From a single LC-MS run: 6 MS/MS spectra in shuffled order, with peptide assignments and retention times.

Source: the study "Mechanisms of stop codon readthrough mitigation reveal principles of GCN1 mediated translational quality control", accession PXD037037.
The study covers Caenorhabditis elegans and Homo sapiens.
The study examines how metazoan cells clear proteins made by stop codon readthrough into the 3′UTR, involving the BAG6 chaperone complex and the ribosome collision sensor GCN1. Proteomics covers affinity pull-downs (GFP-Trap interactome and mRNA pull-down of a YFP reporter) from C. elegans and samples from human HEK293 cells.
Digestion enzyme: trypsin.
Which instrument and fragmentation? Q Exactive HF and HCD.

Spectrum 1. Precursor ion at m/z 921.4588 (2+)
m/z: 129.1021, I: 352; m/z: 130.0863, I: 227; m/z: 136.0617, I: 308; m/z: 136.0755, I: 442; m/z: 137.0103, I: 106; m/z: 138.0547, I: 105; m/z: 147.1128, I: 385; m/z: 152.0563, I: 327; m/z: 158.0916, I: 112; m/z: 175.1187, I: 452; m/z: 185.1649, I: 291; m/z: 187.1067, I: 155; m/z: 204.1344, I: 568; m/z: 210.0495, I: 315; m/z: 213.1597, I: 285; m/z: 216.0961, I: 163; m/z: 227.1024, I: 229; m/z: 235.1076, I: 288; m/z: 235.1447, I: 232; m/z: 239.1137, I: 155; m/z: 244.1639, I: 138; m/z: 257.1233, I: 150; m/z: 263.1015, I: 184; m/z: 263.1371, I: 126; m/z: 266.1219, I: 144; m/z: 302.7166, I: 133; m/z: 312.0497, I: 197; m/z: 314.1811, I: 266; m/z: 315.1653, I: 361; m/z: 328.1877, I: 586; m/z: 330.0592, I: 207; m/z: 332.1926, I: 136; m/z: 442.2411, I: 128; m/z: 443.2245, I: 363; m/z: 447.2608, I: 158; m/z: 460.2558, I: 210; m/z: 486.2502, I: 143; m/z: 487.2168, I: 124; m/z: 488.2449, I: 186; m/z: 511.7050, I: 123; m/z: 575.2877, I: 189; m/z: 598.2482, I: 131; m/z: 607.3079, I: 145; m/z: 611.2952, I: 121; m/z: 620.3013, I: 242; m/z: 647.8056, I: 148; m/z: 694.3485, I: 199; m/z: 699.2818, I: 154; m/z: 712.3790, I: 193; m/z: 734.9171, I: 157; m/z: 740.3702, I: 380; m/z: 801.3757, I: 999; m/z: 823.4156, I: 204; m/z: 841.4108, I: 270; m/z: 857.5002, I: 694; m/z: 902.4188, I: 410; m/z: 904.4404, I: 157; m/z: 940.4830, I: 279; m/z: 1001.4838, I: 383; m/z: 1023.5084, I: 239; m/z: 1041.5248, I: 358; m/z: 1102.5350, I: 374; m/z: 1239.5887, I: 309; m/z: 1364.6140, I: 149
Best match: VLDFQHTVTPEDQQGK (confidence 99%)
Annotation: 801.3757 (y7), 328.1877 (b3), 204.1344 (y2), 902.4188 (y8), 147.1128 (y1), 1001.4838 (y9), 740.3702 (b6), 1102.5350 (y10), 443.2245 (y4-NH3), 315.1653 (y3-NH3), 1041.5248 (b9), 129.1021 (y1-H2O), 1239.5887 (y11), 185.1649 (a2), 235.1076 (int(DF-CO)), 213.1597 (b2), 940.4830 (b8), 841.4108 (b7), 314.1811 (y3-H2O), 620.3013 (y11++), 1023.5084 (b9-H2O), 227.1024 (int(PE)), 130.0863 (y1-NH3), 460.2558 (y4), 823.4156 (b7-H2O), 712.3790 (a6), 575.2877 (y5), 263.1015 (int(DF)), 187.1067 (y2-NH3), 239.1137 (int(HT)), 257.1233 (int(QQ)), 332.1926 (y3), 598.2482 (int(PEDQQ)), 442.2411 (y4-H2O), 611.2952 (y11-H2O++)
RT: 74.6 min

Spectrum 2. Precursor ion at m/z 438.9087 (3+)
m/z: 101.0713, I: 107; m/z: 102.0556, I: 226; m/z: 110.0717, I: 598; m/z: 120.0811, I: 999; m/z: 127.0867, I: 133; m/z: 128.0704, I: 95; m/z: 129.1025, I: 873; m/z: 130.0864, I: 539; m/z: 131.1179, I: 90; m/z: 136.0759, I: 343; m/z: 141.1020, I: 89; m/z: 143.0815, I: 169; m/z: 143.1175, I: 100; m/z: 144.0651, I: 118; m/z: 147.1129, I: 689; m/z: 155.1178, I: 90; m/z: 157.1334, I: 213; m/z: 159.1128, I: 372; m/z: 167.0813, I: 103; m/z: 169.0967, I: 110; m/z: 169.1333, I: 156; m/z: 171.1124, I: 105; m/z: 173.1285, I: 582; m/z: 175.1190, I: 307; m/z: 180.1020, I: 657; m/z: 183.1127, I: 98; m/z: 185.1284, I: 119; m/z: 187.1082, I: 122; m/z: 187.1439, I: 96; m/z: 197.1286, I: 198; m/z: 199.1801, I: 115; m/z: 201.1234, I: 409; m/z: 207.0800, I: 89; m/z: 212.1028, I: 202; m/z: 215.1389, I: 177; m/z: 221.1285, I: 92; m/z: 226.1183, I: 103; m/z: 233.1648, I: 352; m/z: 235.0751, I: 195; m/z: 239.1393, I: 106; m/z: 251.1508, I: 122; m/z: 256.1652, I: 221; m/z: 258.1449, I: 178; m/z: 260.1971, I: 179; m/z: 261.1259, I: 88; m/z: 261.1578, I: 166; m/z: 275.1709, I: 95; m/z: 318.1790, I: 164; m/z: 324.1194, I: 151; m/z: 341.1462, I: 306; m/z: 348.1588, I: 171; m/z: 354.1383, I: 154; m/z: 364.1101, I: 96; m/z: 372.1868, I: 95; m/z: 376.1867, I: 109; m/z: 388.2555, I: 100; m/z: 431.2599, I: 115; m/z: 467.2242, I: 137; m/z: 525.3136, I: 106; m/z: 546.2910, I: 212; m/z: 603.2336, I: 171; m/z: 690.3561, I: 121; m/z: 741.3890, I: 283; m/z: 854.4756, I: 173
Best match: IM(ox)SLISEHLQK (confidence 99%)
Annotation: 129.1025 (y1-H2O), 147.1129 (y1), 110.0717 (imm(H)), 130.0864 (y1-NH3), 741.3890 (y6), 102.0556 (imm(E)), 197.1286 (b2-CH4SO), 258.1449 (y2-NH3), 854.4756 (y7), 348.1588 (b3), 354.1383 (int(SEH)), 467.2242 (int(ISEH)), 101.0713 (imm(Q)), 525.3136 (y4), 388.2555 (y3), 275.1709 (y2), 261.1259 (b2)
RT: 69.6 min

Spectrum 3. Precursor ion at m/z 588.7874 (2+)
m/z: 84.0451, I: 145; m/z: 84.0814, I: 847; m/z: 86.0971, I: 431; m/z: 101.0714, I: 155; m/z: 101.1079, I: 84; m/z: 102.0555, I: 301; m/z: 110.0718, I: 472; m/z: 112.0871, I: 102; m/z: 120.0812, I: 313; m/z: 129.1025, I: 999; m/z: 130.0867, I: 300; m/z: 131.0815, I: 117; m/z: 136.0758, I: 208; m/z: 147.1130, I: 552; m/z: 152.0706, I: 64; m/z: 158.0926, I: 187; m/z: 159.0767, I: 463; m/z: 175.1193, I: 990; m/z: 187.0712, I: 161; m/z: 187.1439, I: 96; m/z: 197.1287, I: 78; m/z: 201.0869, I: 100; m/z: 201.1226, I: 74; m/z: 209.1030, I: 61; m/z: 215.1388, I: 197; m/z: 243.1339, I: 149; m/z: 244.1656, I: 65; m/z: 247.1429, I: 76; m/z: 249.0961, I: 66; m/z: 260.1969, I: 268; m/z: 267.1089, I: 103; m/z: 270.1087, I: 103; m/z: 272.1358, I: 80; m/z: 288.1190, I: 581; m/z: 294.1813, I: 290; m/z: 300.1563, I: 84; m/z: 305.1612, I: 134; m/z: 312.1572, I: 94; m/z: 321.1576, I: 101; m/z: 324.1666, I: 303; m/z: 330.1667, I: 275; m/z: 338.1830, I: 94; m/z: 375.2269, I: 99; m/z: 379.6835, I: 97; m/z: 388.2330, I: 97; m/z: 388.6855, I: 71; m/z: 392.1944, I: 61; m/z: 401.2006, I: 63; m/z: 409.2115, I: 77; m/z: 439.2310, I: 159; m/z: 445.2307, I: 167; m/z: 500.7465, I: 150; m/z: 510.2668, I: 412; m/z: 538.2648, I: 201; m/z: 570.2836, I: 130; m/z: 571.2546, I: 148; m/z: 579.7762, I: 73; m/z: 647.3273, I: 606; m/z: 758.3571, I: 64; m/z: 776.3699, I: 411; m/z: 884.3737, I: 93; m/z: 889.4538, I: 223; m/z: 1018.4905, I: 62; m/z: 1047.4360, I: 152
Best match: TGELEHATYR (confidence 99%)
Annotation: 175.1193 (y1), 647.3273 (y5), 288.1190 (b3), 110.0718 (imm(H)), 159.0767 (b2), 86.0971 (imm(L/I)), 510.2668 (y4), 776.3699 (y6), 324.1666 (y5++), 102.0555 (imm(E)), 889.4538 (y7), 136.0758 (imm(Y)), 538.2648 (y9++), 215.1388 (int(EL-CO)), 158.0926 (y1-NH3), 445.2307 (y7++), 187.0712 (int(GE)), 439.2310 (y3), 500.7465 (y8-H2O++), 243.1339 (int(EL)), 84.0451 (imm(E-H2O)), 131.0815 (a2), 267.1089 (int(EH)), 270.1087 (b3-H2O), 112.0871 (imm(R-NH3)), 321.1576 (y2-NH3), 379.6835 (y6-H2O++), 338.1830 (y2), 300.1563 (int(GEL)), 579.7762 (precursor-H2O++), 388.6855 (y6++), 758.3571 (y6-H2O), 401.2006 (b4), 1018.4905 (y8), 209.1030 (int(HA))
RT: 27.4 min

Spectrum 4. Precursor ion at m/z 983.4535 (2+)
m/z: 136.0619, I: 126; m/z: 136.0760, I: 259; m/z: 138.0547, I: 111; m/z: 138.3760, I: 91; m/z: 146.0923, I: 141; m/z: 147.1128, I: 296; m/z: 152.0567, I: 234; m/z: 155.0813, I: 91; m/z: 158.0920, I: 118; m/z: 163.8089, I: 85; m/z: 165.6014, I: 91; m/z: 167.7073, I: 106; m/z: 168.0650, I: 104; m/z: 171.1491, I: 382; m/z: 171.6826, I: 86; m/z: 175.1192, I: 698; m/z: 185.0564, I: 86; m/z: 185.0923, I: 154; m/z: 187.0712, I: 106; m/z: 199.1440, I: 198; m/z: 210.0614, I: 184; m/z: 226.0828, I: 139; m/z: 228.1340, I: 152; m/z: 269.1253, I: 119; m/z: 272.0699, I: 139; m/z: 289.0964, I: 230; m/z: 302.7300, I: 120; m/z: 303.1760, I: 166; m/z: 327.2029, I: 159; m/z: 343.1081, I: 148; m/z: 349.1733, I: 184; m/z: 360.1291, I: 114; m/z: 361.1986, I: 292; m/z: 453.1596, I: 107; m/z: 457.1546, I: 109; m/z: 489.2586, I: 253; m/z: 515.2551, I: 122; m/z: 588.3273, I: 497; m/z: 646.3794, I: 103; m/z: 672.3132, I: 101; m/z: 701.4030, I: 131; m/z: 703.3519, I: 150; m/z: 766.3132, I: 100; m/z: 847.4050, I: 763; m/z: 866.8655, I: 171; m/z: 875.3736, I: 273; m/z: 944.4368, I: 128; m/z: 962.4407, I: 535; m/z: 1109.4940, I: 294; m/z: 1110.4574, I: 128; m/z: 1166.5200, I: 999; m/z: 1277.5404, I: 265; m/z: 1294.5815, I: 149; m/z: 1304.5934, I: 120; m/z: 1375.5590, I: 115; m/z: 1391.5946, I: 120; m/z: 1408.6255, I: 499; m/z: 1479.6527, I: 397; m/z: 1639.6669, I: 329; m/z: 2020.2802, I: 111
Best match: VVQC(cam)ANQGFDGSDVQWR (confidence 99%)
Annotation: 1166.5200 (y10), 847.4050 (y7), 175.1192 (y1), 962.4407 (y8), 1408.6255 (y12), 588.3273 (y4), 1479.6527 (y13), 171.1491 (a2), 1109.4940 (y9), 361.1986 (y2), 875.3736 (y15-H2O++), 489.2586 (y3), 289.0964 (int(QC(cam))), 199.1440 (b2), 327.2029 (b3), 228.1340 (int(VQ)), 703.3519 (y5), 1294.5815 (y11), 1391.5946 (y12-NH3), 158.0920 (y1-NH3), 672.3132 (b6)
RT: 89.1 min

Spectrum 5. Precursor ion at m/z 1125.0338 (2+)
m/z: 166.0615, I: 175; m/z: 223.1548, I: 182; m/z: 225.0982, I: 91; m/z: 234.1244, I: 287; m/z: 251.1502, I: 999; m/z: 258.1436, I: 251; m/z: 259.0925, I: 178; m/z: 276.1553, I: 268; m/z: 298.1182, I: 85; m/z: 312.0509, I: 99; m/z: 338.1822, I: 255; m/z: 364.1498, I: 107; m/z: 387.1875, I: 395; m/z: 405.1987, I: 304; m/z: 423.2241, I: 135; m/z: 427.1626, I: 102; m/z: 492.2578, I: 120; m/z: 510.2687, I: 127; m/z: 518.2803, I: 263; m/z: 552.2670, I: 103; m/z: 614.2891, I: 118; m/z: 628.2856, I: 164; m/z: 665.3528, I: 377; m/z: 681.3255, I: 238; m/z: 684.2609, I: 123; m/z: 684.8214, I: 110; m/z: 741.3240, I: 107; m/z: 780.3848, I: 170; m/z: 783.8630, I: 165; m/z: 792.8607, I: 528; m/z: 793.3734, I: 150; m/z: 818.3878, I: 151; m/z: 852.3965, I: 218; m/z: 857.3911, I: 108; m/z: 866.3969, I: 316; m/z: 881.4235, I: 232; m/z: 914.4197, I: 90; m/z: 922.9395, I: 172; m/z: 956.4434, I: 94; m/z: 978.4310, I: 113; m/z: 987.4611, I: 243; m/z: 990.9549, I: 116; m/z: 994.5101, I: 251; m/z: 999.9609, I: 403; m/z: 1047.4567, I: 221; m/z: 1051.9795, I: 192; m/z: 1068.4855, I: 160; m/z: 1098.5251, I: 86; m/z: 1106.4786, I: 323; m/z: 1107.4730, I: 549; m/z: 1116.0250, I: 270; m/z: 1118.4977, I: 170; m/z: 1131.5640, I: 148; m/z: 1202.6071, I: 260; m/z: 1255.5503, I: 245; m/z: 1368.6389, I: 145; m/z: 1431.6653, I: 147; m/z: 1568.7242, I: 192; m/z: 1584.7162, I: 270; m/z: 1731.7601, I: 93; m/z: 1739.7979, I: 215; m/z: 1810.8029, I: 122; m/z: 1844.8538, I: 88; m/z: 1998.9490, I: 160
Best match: LHSTAGNHNDAHLTDFIEEK (confidence 99%)
Annotation: 251.1502 (b2), 792.8607 (b15++), 999.9609 (y18++), 387.1875 (y3-H2O), 665.3528 (y5), 866.3969 (b16++), 405.1987 (y3), 1584.7162 (b15), 1116.0250 (precursor-H2O++), 276.1553 (y2), 518.2803 (y4), 1202.6071 (y10), 338.1822 (b3), 994.5101 (y8), 258.1436 (y2-H2O), 1255.5503 (b12), 987.4611 (b18++), 681.3255 (b7), 881.4235 (y7), 1047.4567 (b10), 1739.7979 (y15), 1051.9795 (b19++), 1568.7242 (y13), 223.1548 (a2), 259.0925 (int(EE)), 922.9395 (b17++), 780.3848 (y6), 1118.4977 (b11), 783.8630 (b15-H2O++), 628.2856 (b12++), 1068.4855 (y19++), 1998.9490 (y18), 818.3878 (b8), 1131.5640 (y9), 1431.6653 (y12), 1368.6389 (b13), 510.2687 (b5), 1810.8029 (y16), 492.2578 (b5-H2O), 990.9549 (y18-H2O++), 684.8214 (b13++), 857.3911 (b16-H2O++), 364.1498 (int(TDF)), 956.4434 (y17++), 1731.7601 (b16), 225.0982 (int(HS)), 914.4197 (b9-H2O), 1844.8538 (b17)
RT: 66.8 min

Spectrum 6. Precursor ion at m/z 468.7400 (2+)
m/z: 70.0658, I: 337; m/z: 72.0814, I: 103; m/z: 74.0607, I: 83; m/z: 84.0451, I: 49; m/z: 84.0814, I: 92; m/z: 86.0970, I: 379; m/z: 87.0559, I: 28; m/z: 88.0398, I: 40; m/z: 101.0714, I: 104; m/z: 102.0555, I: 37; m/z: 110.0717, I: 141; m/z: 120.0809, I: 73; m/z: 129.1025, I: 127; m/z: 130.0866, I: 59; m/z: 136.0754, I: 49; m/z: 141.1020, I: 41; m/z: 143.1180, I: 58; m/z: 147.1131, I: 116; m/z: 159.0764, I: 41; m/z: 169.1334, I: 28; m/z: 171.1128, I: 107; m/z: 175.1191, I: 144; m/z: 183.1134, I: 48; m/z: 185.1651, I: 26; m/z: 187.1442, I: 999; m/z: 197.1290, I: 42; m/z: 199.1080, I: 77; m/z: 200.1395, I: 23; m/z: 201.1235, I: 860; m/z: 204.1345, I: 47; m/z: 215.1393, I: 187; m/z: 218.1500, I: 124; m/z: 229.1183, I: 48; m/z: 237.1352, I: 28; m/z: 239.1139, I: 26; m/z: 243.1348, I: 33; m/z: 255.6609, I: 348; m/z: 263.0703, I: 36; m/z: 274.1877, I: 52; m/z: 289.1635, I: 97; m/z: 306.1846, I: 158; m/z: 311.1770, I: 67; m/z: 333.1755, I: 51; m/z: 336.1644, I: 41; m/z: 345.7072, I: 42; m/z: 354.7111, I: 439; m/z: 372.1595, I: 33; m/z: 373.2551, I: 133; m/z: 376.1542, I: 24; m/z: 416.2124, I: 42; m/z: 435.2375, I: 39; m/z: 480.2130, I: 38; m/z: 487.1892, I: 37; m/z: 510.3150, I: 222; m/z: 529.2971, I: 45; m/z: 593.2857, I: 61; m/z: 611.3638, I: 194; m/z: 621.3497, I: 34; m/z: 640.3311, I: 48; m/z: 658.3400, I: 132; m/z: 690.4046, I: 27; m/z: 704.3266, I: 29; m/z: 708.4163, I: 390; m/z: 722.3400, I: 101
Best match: TLELM(ox)DAK (confidence 99%)
Annotation: 187.1442 (a2), 201.1235 (y2-NH3), 86.0970 (imm(L/I)), 215.1393 (b2), 658.3400 (y6-CH4SO), 129.1025 (y1-H2O), 218.1500 (y2), 147.1131 (y1), 722.3400 (y6), 84.0814 (imm(K-NH3)), 74.0607 (a1), 130.0866 (y1-NH3), 333.1755 (y3), 84.0451 (imm(E-H2O)), 529.2971 (y5-CH4SO), 197.1290 (b2-H2O), 416.2124 (y4-CH4SO), 88.0398 (imm(D)), 480.2130 (y4), 102.0555 (imm(E)), 263.0703 (int(M(ox)D)), 243.1348 (int(LE)), 704.3266 (y6-H2O), 376.1542 (int(LM(ox)D)), 200.1395 (y2-H2O)
RT: 44.3 min